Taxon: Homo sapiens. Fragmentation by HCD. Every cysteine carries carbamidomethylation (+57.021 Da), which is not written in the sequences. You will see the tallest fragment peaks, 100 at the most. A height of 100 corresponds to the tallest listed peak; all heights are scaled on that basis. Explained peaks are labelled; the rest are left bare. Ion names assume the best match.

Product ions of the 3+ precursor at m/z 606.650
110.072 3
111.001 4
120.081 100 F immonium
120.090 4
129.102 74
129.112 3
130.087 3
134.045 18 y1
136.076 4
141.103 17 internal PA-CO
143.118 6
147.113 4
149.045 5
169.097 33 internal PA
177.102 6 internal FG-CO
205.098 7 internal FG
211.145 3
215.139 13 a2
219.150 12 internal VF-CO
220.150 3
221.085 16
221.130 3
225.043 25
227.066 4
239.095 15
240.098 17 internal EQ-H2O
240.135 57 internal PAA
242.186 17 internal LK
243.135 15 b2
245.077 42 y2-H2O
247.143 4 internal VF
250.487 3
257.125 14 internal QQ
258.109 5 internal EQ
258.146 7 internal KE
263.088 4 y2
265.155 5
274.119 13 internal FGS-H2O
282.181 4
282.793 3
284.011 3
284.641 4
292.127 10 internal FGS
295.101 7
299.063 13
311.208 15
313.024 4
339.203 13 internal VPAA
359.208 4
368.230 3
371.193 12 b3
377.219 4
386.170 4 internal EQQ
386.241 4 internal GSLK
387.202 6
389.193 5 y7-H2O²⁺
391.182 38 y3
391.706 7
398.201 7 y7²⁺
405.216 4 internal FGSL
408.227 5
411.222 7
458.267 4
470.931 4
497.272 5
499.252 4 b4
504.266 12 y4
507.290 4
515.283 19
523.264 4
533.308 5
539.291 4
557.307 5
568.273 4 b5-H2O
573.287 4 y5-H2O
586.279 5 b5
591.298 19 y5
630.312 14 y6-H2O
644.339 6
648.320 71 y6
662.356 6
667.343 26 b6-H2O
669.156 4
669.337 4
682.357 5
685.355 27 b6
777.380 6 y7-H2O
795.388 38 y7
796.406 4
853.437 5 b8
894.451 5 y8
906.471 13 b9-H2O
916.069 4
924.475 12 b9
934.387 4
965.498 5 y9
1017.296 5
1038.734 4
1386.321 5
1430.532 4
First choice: LEQQSVPAAVFGSLKED
ID confidence: 0.99
PTMs: none
Elemental formula: C80H128N20O28
Calculated mass: 1816.9207 Da
Matched intensity: 67%
Backbone bonds with an ion: 14 of 16
Source protein: Pre-mRNA-splicing factor SYF1 (XAB2, Q9HCS7)
Protein's organism: Homo sapiens
Precursor neutral mass: 1816.928 Da
Residues whose order the peaks leave open: L1-E2, P7-A8